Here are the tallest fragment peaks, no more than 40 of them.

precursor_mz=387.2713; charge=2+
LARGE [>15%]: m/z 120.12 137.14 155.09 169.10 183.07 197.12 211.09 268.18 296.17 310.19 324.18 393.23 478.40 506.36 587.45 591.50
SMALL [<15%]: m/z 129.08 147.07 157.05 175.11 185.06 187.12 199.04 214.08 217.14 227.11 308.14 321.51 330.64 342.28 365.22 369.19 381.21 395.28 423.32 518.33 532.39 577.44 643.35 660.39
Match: VPVLIPK[Label:13C(6)15N(2)]
Estimated probability: 95%
Elemental formula: C32[13C]6H68N6[15N]2O8
Error: -2.8 ppm
Explained intensity: 49%
Taxon: Homo sapiens
Interpreted peaks:
137.14: y1-18
155.09: y1
169.10: a2
197.12: b2
268.18: a3
296.17: b3
365.22: y3
381.21: a4
478.40: y4
577.44: y5

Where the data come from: Sample origin: Homo sapiens. Conditions of this sample: strain: HEK293 Flp-In T-REx; material: whole cell lysate; medium: SILAC DMEM high glucose with 10% dialyzed FBS; time: 72 h after siRNA transfection; silac mix: TRABD siRNA versus non-targeting siRNA. The sample was digested using trypsin. Measured on Orbitrap Ascend (HCD). MS2 resolution: low (0.5 m/z tolerance).